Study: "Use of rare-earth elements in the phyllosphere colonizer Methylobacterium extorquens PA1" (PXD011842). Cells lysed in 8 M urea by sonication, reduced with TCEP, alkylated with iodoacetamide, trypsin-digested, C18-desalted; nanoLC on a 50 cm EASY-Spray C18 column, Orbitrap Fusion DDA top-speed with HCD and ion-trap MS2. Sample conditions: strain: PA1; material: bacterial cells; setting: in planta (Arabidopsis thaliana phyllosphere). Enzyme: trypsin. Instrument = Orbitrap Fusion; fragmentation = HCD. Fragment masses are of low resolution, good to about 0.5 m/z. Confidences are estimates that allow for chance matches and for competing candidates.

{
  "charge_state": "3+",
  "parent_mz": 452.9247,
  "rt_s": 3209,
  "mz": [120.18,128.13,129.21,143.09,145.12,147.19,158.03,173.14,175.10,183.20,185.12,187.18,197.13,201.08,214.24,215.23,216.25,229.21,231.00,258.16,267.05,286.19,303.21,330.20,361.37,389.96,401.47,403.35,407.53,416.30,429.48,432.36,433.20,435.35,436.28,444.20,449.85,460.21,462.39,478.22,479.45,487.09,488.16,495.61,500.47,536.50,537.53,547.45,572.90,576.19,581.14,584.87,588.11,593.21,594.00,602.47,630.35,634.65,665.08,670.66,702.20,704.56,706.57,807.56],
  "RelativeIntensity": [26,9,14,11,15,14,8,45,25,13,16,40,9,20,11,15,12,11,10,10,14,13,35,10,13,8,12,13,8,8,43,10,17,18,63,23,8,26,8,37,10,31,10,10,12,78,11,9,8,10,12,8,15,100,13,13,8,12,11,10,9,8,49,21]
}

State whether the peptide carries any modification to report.
Negative.

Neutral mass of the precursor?
Mass (neutral) 1355.752 Da, computed as (m/z − 1.00728) × 3.

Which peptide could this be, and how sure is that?
ATLVDRLGLDGAR (confident)

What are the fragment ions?
145.12 a2, 158.03 y1-NH3, 173.14 b2, 175.10 y1, 258.16 a3, 303.21 y3, 429.48 y8++ or y12+++, 487.09 y9++, 536.50 y10++, 593.21 y11++

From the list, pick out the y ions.
y1, y3, y9, y10 and y11.

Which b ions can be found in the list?
b2.